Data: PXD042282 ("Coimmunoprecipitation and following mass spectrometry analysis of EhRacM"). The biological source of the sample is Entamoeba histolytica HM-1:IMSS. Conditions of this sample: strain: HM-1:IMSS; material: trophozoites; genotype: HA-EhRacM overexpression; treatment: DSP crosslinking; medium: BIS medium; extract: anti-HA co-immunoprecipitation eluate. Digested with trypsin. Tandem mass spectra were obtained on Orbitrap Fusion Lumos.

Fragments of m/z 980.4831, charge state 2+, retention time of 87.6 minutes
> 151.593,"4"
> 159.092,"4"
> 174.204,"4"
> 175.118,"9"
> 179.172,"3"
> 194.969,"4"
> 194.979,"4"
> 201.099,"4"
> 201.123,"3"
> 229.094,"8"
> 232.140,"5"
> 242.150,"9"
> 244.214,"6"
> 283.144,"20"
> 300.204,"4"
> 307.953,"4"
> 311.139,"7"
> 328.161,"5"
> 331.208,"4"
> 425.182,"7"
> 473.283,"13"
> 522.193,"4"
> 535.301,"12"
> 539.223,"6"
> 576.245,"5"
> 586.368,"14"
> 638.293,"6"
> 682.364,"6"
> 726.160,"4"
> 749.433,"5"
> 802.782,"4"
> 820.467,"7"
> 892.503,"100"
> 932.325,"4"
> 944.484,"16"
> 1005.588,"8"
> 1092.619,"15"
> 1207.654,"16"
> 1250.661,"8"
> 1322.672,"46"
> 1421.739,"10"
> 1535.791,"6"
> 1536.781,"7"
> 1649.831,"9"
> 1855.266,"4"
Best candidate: YFNNVDDSIPLFGFVGR
Probability correct: 99%
Alternatives: none close
Modifications: none; Elemental formula: C92H130N22O26; Mass error: -0.5 ppm; Matched intensity: 71%; Source protein: Glycosyltransferase, putative (EHI_085980, C4M353); Position in protein: 1168-1184
Annotation:
  175.118 y1
  201.099 int. NN-28
  201.123 int. SI
  229.094 int. NN
  232.140 y2
  283.144 a2
  311.139 b2
  328.161 int. NNV
  331.208 y3
  425.182 b3
  522.193 b4-17
  535.301 y5
  539.223 b4
  638.293 b5
  682.364 y6
  892.503 y8
  1005.588 y9
  1092.619 y10
  1207.654 y11
  1322.672 y12
  1421.739 y13
  1535.791 y14
  1536.781 y14 isotope
  1649.831 y15